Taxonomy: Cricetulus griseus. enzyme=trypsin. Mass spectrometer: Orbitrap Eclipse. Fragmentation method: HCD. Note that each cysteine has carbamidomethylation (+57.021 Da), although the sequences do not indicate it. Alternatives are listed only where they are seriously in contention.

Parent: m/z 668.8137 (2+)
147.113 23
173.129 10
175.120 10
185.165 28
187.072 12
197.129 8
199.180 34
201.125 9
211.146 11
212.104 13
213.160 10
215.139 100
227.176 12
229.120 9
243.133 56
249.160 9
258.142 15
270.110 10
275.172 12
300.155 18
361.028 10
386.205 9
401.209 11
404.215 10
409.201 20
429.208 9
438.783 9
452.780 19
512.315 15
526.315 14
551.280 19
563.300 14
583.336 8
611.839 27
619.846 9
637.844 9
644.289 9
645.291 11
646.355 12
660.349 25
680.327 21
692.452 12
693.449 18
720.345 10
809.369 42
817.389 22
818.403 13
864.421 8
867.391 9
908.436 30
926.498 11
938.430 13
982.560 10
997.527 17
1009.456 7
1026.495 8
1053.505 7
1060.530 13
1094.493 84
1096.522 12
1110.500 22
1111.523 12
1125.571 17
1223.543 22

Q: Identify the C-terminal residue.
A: Lysine, K.

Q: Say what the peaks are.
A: y(1) (147.113); y(2) (275.172); y(3) (404.215); y(4) (551.280); y(5) (680.327); y(6) (809.369); y(7) (908.436); y(9) (1094.493); y(10) (1223.543); b(2) (243.133); b(3) (300.155); y(2)-NH3 (258.142); y(3)-H2O (386.205); a(2) (215.139); internal-EG (187.072); internal-EV-CO (201.125); internal-EV (229.120)

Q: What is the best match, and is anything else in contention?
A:
- LEGEVEEFEQK	0.99

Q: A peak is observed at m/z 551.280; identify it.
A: m/z 551.280 is y(4): the last 4 residues (FEQK), charge 1+.

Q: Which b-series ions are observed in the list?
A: b2 and b3.

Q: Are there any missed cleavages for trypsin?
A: The peptide contains none.